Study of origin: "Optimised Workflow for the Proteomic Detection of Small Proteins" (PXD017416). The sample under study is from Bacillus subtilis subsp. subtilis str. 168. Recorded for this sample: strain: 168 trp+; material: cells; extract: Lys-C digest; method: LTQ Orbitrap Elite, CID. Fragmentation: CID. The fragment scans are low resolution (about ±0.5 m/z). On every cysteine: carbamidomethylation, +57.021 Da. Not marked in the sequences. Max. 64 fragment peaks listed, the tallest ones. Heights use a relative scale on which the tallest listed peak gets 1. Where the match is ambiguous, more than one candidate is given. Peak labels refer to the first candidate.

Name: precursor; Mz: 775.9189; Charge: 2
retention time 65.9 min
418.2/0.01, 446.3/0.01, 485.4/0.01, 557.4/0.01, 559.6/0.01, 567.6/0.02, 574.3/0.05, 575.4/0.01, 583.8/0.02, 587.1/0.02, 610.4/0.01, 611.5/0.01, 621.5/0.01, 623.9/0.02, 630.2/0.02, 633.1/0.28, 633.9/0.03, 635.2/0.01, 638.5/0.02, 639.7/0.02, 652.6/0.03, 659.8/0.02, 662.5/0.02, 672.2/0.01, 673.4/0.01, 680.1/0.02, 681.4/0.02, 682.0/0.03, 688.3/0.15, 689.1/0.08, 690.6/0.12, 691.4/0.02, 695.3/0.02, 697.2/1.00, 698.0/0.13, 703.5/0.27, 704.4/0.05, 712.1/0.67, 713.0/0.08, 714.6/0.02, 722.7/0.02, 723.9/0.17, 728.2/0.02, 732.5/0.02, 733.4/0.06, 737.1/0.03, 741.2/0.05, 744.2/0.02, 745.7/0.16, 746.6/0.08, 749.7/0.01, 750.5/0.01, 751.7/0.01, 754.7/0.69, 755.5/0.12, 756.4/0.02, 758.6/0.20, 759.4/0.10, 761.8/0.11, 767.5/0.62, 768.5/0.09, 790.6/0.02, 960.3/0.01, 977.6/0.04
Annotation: 574.3 is y5, 575.4 is y5 iso1, 697.2 is y12++, 703.5 is y6, 704.4 is y6 iso1, 790.6 is y7, 977.6 is b8
Peptide: [+43.0058]-DVSIFRSERGLTK (0.85)
Mods: carbamylation on the N-terminus
Elemental formula: C66H111N21O22
Error: +1.3 ppm
Intensity explained: 24%
Bond coverage: 4 of 12
From protein: Iron-sulfur cluster assembly protein SufB (sufB, O32162)
Protein's organism: Bacillus subtilis
Stretches of unproven order: V2-R6, R9-K13